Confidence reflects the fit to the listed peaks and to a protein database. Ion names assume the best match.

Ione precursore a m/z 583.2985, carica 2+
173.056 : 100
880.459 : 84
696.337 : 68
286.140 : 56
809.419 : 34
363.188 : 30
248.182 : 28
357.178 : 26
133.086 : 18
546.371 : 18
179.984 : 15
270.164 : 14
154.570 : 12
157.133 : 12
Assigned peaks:
173.056,b1
286.140,b2
357.178,b3
363.188,y3
696.337,y5
809.419,y6
880.459,y7
Proposed sequence: [Carbamyl]-EIALWFSEK
Confidence: high
Next best: none close
Modified residues: carbamylation on the N-terminus
Mass error: +0.8 ppm
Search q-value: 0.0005

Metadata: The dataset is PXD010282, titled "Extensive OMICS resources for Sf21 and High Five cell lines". The study covers Spodoptera frugiperda and Trichoplusia ni. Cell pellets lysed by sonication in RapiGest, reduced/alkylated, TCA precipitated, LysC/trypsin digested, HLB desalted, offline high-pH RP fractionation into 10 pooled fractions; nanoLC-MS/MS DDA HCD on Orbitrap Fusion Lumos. Sample details: strain: High Five; material: cells; extract: tryptic peptides, high pH reversed-phase prefractionated; method: MaxQuant Andromeda peak list, HCD FTMS. Protease: trypsin. Processing: isotope clusters collapsed and converted to charge 1; other peaks left as measured.